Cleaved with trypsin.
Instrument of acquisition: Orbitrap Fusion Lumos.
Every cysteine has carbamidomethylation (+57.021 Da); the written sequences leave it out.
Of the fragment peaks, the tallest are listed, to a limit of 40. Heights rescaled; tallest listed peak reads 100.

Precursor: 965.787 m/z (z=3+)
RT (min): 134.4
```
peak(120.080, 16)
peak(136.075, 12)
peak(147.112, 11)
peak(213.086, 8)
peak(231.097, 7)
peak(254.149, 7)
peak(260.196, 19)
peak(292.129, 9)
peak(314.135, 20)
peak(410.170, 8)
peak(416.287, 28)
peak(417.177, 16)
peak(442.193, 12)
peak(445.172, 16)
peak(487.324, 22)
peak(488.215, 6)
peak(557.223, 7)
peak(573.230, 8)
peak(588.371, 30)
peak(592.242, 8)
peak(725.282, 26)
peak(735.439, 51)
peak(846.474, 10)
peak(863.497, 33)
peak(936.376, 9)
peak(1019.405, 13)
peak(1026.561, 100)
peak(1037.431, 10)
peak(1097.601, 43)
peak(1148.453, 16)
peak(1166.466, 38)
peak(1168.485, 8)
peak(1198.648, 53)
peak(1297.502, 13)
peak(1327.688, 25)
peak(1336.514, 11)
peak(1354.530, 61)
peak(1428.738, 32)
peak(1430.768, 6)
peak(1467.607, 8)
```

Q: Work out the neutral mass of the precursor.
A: (m/z − 1.00728) × 3 = 2894.339 Da.

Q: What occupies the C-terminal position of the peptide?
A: Lysine, i.e. K.

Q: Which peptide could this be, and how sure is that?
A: EN[+0.9840]AFFDPNTEMGLTETAYQFTAGVLK - probable, 95%

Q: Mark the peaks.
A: 1026.561 = y9; 1354.530 = b12; 1198.648 = y11; 735.439 = y7; 1097.601 = y10; 1166.466 = b10; 863.497 = y8; 1428.738 = y13; 588.371 = y6; 416.287 = y4; 725.282 = b6; 1327.688 = y12; 487.324 = y5; 260.196 = y2; 1148.453 = b10-18; 120.080 = imm(F); 445.172 = b4-18; 1297.502 = b11; 1019.405 = b9-18; 136.075 = imm(Y); 442.193 = PNTE internal; 1336.514 = b12-18; 147.112 = y1; 846.474 = y8-17; 292.129 = YQ internal; 936.376 = b8; 410.170 = FFD internal; 1467.607 = b13; 213.086 = DP internal; 592.242 = b5-18; 573.230 = PNTEM internal; 231.097 = TE internal